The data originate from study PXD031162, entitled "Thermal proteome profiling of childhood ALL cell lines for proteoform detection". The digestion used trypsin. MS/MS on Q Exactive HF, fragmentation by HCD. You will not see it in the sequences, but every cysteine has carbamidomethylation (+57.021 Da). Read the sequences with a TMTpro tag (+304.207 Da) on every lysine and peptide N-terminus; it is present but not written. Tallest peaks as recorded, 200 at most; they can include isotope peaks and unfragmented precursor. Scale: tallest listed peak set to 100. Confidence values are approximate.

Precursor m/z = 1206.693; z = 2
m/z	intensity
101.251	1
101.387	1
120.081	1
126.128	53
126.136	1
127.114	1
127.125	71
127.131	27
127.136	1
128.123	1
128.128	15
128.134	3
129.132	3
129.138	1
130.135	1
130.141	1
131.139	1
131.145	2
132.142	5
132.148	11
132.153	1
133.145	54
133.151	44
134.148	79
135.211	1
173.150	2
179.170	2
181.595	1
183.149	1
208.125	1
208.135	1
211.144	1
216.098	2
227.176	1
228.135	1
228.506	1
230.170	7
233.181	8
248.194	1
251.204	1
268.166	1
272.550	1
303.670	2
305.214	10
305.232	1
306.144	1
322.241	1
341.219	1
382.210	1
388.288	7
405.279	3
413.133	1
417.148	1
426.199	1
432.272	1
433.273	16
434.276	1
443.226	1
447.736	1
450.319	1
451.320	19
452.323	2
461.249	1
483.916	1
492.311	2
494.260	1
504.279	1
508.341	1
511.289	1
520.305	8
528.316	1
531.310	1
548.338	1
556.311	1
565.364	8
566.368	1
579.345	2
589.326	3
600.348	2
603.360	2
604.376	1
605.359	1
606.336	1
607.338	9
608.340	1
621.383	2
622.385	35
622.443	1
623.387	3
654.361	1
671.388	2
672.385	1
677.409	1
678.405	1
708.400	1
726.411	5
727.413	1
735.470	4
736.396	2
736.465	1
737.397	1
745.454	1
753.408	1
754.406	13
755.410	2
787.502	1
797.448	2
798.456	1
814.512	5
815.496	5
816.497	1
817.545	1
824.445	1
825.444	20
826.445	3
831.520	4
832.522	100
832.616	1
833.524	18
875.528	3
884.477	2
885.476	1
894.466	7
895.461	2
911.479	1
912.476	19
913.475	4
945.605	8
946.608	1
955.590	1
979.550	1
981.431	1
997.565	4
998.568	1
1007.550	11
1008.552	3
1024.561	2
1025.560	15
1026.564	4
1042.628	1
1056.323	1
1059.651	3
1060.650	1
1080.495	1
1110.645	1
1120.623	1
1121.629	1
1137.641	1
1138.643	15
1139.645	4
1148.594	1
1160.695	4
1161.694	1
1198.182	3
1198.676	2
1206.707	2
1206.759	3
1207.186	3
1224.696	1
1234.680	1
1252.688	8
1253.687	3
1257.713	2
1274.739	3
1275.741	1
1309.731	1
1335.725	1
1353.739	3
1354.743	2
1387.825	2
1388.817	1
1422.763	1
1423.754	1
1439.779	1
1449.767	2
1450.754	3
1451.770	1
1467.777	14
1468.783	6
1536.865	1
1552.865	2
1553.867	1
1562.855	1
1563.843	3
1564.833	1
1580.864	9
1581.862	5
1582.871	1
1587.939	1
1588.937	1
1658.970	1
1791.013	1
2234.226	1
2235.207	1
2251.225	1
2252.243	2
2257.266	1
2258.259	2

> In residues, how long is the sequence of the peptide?
Residue count: 17.

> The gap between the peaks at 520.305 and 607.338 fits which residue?
The gap comes to 87.033. The residue that fits is serine (S), residue mass 87.032.

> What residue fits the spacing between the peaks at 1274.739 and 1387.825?
Observed 113.086, residue mass 113.084, matched to leucine or isoleucine (L/I).

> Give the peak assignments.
{"120.081": "imm F", "126.128": "reporter", "126.136": "reporter", "127.125": "reporter", "127.131": "reporter", "127.136": "reporter", "128.123": "reporter", "128.128": "reporter", "128.134": "reporter", "129.132": "reporter", "129.138": "reporter", "130.135": "reporter", "130.141": "reporter", "131.139": "reporter", "131.145": "reporter", "132.142": "reporter", "132.148": "reporter", "132.153": "reporter", "133.145": "reporter", "133.151": "reporter", "134.148": "reporter", "183.149": "internal-IP-CO", "211.144": "internal-IP", "216.098": "internal-NT", "227.176": "internal-LL", "228.135": "internal-LN", "268.166": "internal-PIG", "305.214": "intact tag", "306.144": "internal-SFA", "341.219": "internal-LLN", "382.210": "internal-PIGN", "405.279": "a1", "433.273": "b1", "434.276": "b1 M+1", "443.226": "internal-LNTN", "451.320": "y1", "452.323": "y1 M+1", "492.311": "a2", "520.305": "b2", "548.338": "y2-NH3", "565.364": "y2", "566.368": "y2 M+1", "579.345": "a3", "589.326": "b3-H2O", "604.376": "y3-H2O", "605.359": "y3-NH3", "607.338": "b3", "608.340": "b3 M+1", "622.385": "y3", "623.387": "y3 M+1", "726.411": "a4", "727.413": "a4 M+1", "735.470": "y4", "736.396": "b4-H2O", "737.397": "b4-H2O M+1", "754.406": "b4", "755.410": "b4 M+1", "797.448": "a5", "798.456": "a5 M+1", "815.496": "y5-NH3", "816.497": "y5-NH3 M+1", "825.444": "b5", "826.445": "b5 M+1", "832.522": "y5", "833.524": "y5 M+1", "884.477": "a6", "885.476": "a6 M+1", "894.466": "b6-H2O", "912.476": "b6", "913.475": "b6 M+1", "945.605": "y6", "946.608": "y6 M+1", "997.565": "a7", "998.568": "a7 M+1", "1007.550": "b7-H2O", "1008.552": "b7-H2O M+1", "1025.560": "b7", "1026.564": "b7 M+1", "1042.628": "y7-NH3", "1059.651": "y7", "1060.650": "y7 M+1", "1110.645": "a8", "1138.643": "b8", "1139.645": "b8 M+1", "1160.695": "y8", "1161.694": "y8 M+1", "1198.182": "precursor-NH3^2", "1198.676": "precursor-NH3^2 M+1", "1224.696": "a9", "1234.680": "b9-H2O", "1252.688": "b9", "1253.687": "b9 M+1", "1257.713": "y9-NH3", "1274.739": "y9", "1275.741": "y9 M+1", "1335.725": "b10-H2O", "1353.739": "b10", "1354.743": "b10 M+1", "1387.825": "y10", "1388.817": "y10 M+1", "1439.779": "a11", "1449.767": "b11-H2O", "1450.754": "b11-NH3", "1467.777": "b11", "1468.783": "b11 M+1", "1552.865": "a12", "1553.867": "a12 M+1", "1562.855": "b12-H2O", "1563.843": "b12-NH3", "1564.833": "b12-NH3 M+1", "1580.864": "b12", "1581.862": "b12 M+1", "1582.871": "b12 M+2", "1587.939": "y12", "1588.937": "y12 M+1", "1658.970": "y13", "1791.013": "b14"}

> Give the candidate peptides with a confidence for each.
1. QSSFASLLNTNIPIGNK (99%)

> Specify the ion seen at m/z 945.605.
What appears at m/z 945.605 is y6, namely the last 6 residues (IPIGNK), charge 1+.

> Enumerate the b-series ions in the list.
b1, b2, b3, b4, b5, b6, b7, b8, b9, b10, b11, b12 and b14.

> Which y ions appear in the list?
y1, y2, y3, y4, y5, y6, y7, y8, y9, y10, y12 and y13.